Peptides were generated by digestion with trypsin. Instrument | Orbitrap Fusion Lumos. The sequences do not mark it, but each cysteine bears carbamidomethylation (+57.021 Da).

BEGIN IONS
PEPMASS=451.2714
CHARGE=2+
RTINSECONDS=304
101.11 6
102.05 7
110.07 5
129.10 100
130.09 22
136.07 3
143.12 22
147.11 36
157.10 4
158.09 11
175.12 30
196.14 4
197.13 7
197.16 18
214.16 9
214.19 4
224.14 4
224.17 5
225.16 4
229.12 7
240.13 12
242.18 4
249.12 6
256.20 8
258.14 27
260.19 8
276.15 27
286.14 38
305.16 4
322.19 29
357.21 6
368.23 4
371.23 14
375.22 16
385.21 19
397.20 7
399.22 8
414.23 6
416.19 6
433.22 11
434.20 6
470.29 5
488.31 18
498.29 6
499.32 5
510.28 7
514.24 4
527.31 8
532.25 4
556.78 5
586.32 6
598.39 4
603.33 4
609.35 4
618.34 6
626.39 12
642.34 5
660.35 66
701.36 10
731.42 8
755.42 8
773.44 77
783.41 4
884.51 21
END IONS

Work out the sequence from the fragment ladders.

Charge 2+ and m/z 451.2714 put the neutral mass of the precursor at 900.528 Da.

The y-ion series, read from the C-terminus, with a start of 19.018 (water plus a proton):
y1 147.11: +128.09 = K
y2 276.15: +129.04 = E
y3 375.22: +99.07 = V
y4 488.31: +113.09 = L/I
y5 603.33: +115.02 = D
y6 660.35: +57.02 = G
y7 773.44: +113.09 = L/I
The last y ion falls 128.10 short of MH+, which corresponds to K

The b ladder begins at 1.007 (a proton) and is read from the N-terminus:
b2 242.18: +241.17 = maybe K + L/I; order not shown
b4 414.23: +172.05 = maybe D + G; order not shown
b5 527.31: +113.08 = L/I
b6 626.39: +99.08 = V
b7 755.42: +129.03 = E
Interval from the last b ion to the full peptide (MH+ less H2O): 128.10 = K

The peptide KLGDLVEK is the match, with a theoretical mass of 900.528 Da. These steps cannot tell L from I.

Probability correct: 99%
Peaks accounted for: y_1 at 147.11, y_2 at 276.15, y_3 at 375.22, y_4 at 488.31, y_5 at 603.33, y_6 at 660.35, y_7 at 773.44, b_2 at 242.18, b_4 at 414.23, b_5 at 527.31, b_6 at 626.39, b_7 at 755.42, y_1-H2O at 129.10, y_1-NH3 at 130.09, y_2-H2O at 258.14, y_3-H2O at 357.21, y_4-H2O at 470.29, y_6-H2O at 642.34, b_2-H2O at 224.17, b_2-NH3 at 225.16, b_4-NH3 at 397.20, b_5-NH3 at 510.28, b_6-NH3 at 609.35, a_1 at 101.11, a_2 at 214.19, a_5 at 499.32, a_6 at 598.39, int. DL at 229.12, int. LGD at 286.14, int. GDLV at 385.21, int. LGDL at 399.22, immonium E at 102.05